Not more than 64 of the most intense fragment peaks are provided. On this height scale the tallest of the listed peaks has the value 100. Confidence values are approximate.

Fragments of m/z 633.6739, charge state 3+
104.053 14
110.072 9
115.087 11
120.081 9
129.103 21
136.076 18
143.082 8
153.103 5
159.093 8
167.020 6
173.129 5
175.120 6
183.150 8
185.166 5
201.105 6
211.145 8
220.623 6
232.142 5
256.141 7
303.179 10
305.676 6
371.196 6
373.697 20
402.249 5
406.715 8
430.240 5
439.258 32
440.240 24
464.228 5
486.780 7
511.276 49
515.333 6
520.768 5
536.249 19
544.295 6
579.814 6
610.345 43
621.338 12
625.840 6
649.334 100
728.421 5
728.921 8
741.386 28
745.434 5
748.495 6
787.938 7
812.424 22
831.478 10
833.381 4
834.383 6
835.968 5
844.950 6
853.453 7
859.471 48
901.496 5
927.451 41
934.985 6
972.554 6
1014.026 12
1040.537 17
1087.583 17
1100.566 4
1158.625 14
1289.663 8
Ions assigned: 175.120 = y1+ +R, 232.142 = y2+ +G, 303.179 = y3+ +A, 440.240 = y4+ +H, 220.623 = y4++, 511.276 = y5+ +A, 256.141 = y5++, 610.345 = y6+ +V, 305.676 = y6++, 741.386 = y7+ +M, 371.196 = y7++, 812.424 = y8+ +A, 406.715 = y8++, 927.451 = y9+ +D, 464.228 = y9++, 1040.537 = y10+ +L, 520.768 = y10++, 625.840 = y12++ +PL, 536.249 = b4+, 649.334 = b5+ +I, 373.697 = b6++ +P, 859.471 = b7+ +L, 430.240 = b7++, 972.554 = b8+ +L, 486.780 = b8++, 1087.583 = b9+ +D, 544.295 = b9++, 1158.625 = b10+ +A, 579.814 = b10++, 1289.663 = b11+ +M, 621.338 = a5+, 831.478 = a7+, 183.150 = int(IP-CO), 211.145 = int(IP), 439.258 = int(PLLD), 104.053 = Imm-M, 110.072 = Imm-H, 136.076 = Imm-Y
Likeliest peptide: RSEYIPLLDAMVAHAGR - secure, 99%
Modifications: none | Mass error: +8.7 ppm | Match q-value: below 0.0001 | Source protein: Class I SAM-dependent methyltransferase (DVU_0357, Q72F57) | Protein positions: 69-85 | Species: Nitratidesulfovibrio vulgaris | Neutral mass: 1898.000 Da | Order taken from the database: R1-Y4

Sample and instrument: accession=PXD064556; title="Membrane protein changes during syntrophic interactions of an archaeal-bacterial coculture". The study covers Nitratidesulfovibrio vulgaris str. Hildenborough and Methanococcus maripaludis S2. Conditions of this sample: material: whole cells; medium: CCMA medium, anaerobic, 37 °C; time: stationary phase. Proteins were cut into peptides with trypsin. MS/MS on Orbitrap Exploris 480, fragmentation by HCD.